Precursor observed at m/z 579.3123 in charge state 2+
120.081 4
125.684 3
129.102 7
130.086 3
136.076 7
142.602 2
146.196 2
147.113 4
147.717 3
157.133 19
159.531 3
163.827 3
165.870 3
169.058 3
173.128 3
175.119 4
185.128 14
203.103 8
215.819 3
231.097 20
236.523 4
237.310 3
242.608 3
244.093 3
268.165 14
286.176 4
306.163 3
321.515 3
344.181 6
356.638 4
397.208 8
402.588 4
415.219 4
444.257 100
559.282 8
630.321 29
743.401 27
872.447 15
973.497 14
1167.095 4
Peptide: ALTELADPATR - 99%
Molecular formula: C49H84N14O18
Share of listed intensity explained: 78%
Backbone bonds with an ion: 7 of 10
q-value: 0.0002
Organism: Candidatus Thiodictyon
Order taken from the database: A1-L2, P8-T10
Peak annotations:
m/z 444.26: y4
m/z 630.32: y6
m/z 743.40: y7
m/z 231.10: int(TE)
m/z 157.13: a2
m/z 872.45: y8
m/z 973.50: y9
m/z 185.13: b2
m/z 268.17: b3-H2O
m/z 397.21: b4-H2O
m/z 203.10: int(TE-CO)
m/z 559.28: y5
m/z 344.18: int(LTE)
m/z 175.12: y1
m/z 286.18: b3
m/z 415.22: b4

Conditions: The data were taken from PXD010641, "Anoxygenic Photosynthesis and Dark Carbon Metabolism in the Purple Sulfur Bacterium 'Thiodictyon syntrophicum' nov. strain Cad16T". Organism: Candidatus Thiodictyon syntrophicum str. Cad16. The sample: strain: Cad16T; genome: GCA_002813775.1; material: cells from in situ dialysis bag culture; medium: autotrophic Pfennig's medium II; setting: Lake Cadagno chemocline, in situ. Proteolysis was carried out with trypsin. The instrument in this experiment was Q Exactive; ions were fragmented by HCD.